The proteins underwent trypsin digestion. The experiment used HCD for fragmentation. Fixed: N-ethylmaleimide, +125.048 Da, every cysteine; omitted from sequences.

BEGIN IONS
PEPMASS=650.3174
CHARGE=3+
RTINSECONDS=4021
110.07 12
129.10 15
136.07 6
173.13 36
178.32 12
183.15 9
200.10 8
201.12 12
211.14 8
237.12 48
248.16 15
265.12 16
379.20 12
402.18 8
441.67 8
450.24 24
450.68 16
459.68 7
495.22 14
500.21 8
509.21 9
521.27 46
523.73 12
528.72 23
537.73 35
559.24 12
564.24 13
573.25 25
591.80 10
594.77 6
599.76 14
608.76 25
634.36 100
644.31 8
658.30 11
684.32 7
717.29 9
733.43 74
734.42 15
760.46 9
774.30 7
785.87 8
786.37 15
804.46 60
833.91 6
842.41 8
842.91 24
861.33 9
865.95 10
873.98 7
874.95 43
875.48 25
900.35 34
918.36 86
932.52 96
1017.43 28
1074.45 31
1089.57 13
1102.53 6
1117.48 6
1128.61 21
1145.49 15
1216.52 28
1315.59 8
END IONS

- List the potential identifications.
  1. TYHAEDGSGVGAAVIAAMTK (confidence 0.99)

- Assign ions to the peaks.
  immonium H 110.07, y1-H2O 129.10, immonium Y 136.07, int GAA 200.10, a2 237.12, y2 248.16, b2 265.12, y3 379.20, b3 402.18, y4 450.24, b9-H2O²⁺ 450.68, b9²⁺ 459.68, b10-H2O²⁺ 500.21, b10²⁺ 509.21, y5 521.27, b11-H2O²⁺ 528.72, b11²⁺ 537.73, b12-H2O²⁺ 564.24, b12²⁺ 573.25, b13-H2O²⁺ 599.76, b13²⁺ 608.76, y6 634.36, precursor-H2O³⁺ 644.31, b14²⁺ 658.30, b6 717.29, y7 733.43, b7 774.30, b17²⁺ 785.87, y8 804.46, y18-H2O²⁺ 833.91, y18²⁺ 842.91, b8 861.33, b9-H2O 900.35, b9 918.36, y10 932.52, b10 1017.43, b11 1074.45, b12 1145.49, b13 1216.52, b14 1315.59

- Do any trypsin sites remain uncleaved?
  No site was missed.

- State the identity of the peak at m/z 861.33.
  m/z 861.33 is b8: the first 8 residues (TYHAEDGS), charge 1+.

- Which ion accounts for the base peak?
  That's y6 at m/z 634.36, in other words the last 6 residues (IAAMTK), charge 1+.

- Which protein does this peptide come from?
  Phosphotransferase (Rt10032_c04g2092, A0A511KDL7, Rhodotorula toruloides), residues 520 to 539 (shared; other genes: 2).